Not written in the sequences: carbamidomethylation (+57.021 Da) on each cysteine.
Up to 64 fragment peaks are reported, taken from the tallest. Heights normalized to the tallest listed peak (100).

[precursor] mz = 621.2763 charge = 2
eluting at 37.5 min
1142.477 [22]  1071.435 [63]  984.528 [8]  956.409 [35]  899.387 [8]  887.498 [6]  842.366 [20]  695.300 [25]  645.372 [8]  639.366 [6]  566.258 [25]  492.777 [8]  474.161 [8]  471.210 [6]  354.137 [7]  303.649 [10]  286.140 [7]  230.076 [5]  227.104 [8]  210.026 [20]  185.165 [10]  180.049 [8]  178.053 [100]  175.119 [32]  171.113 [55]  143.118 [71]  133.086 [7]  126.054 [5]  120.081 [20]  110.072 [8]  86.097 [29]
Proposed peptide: VADGGFEFEDR (confidence 99%)
Calculated monoisotopic mass: 1240.5360 Da; Share of listed intensity explained: 60%; Protein's organism: Amycolatopsis mediterranei
Ions assigned:
- imm(F), 120.081
- a2, 143.118
- b2, 171.113
- y1, 175.119
- DGG internal, 230.076
- b3, 286.140
- y4, 566.258
- y5, 695.300
- y6, 842.366
- y7, 899.387
- y8, 956.409
- y9, 1071.435
- y10, 1142.477

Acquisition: Taxon: Amycolatopsis mediterranei S699. Sample details: material: cells. Peptides were generated by digestion with trypsin. Source instrument: Q Exactive.